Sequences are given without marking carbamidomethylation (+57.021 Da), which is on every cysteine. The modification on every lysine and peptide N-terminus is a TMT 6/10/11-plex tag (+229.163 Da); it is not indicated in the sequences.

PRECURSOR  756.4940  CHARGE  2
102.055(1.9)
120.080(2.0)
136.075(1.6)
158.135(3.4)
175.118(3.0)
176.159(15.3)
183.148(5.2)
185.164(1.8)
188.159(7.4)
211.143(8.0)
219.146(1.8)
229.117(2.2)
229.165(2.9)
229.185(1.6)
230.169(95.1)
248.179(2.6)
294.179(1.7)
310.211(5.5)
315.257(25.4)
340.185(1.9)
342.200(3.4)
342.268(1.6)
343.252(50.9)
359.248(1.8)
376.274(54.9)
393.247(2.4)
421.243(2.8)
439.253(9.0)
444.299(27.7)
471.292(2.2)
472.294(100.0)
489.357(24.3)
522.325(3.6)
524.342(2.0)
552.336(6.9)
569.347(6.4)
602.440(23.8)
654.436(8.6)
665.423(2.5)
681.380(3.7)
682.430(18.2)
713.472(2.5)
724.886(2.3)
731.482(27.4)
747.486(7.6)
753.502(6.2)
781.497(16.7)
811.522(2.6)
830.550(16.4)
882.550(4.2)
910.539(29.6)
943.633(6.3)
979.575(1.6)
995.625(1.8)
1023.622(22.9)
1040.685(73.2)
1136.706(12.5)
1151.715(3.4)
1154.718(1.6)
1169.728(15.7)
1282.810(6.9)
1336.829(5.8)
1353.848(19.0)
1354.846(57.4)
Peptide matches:
1. LEPLVELIK, near certain
Modifications: only the fixed ones
Chemical formula: C66[13C]8H128N12[15N]2O18
Calculated mass: 1510.9740 Da
Precursor error: -0.4 ppm
From protein: Potassium channel tetramerisation-type BTB domain-containing protein (NEMVEDRAFT_v1g97018, A7RXW1)
Location: 85-93
Taxon: Nematostella vectensis
Identified fragments: {"y1 +K": 376.274, "y2 +I": 489.357, "y3 +L": 602.440, "y4 +E": 731.482, "y5 +V": 830.550, "y6 +L": 943.633, "y7 +P": 1040.685, "y8 +E": 1169.728, "b1 +L": 343.252, "b2 +E": 472.294, "b3 +P": 569.347, "b4 +L": 682.430, "b5 +V": 781.497, "b6 +E": 910.539, "b7 +L": 1023.622, "b8 +I": 1136.706, "y1-NH3": 359.248, "y4-H2O": 713.472, "y8-H2O": 1151.715, "a1": 315.257, "a2": 444.299, "a4": 654.436, "a5": 753.502, "a6": 882.550, "a7": 995.625, "p-H2O(2+)": 747.486, "internal-PL-CO": 183.148, "internal-PL": 211.143, "internal-VE": 229.117, "internal-PLV": 310.211, "internal-EPL": 340.185, "internal-LVE": 342.200, "internal-EPLV": 439.253, "internal-PLVEL": 552.336, "internal-PLVELI": 665.423, "imm E": 102.055, "tag ion": 230.169}

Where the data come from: Taxonomy: Nematostella vectensis. Sample conditions: material: decellularized mesoglea (extracellular matrix). The proteins underwent trypsin digestion. Instrument | Q Exactive.